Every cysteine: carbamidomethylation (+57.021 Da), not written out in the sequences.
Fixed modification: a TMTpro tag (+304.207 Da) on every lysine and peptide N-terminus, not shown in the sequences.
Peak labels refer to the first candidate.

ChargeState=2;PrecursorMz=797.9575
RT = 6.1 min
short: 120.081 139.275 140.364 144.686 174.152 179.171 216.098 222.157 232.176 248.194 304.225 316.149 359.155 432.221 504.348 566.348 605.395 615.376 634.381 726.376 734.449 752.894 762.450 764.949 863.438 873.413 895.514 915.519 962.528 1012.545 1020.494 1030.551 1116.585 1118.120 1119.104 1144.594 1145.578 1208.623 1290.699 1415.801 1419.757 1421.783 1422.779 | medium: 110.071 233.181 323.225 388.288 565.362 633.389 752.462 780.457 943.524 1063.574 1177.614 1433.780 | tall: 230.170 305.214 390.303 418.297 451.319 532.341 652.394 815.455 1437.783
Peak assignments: 120.081: Imm-F; 216.098: int. NT; 305.214: cleaved tag; 390.303: a1+; 418.297: b1+; 451.319: y1+; 504.348: a2+; 532.341: b2+; 565.362: y2+; 605.395: a3+; 615.376: b3-H2O+; 633.389: b3+; 634.381: y3-H2O+; 652.394: y3+; 752.462: a4+; 762.450: b4-H2O+; 780.457: b4+; 815.455: y4+; 915.519: a5+; 943.524: b5+; 962.528: y5+; 1012.545: b6-H2O+; 1030.551: b6+; 1063.574: y6+; 1144.594: b7+; 1177.614: y7+
Call: INTFYSNK [0.99]
Calculated monoisotopic mass: 1593.9012 Da; Precursor error: -0.5 ppm; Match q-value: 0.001; Precursor neutral mass: 1593.900 Da; Termini: one end was not made by the enzyme

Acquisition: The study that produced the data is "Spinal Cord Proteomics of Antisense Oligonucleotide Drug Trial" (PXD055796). Sampled organism(s): Homo sapiens. Conditions of this sample: run type: fraction series; material: spinal cord tissue; extract: high-pH reversed-phase peptide fraction; fraction: 24. Protease: trypsin. Peptides were fragmented with HCD and the spectra were recorded on Orbitrap Astral.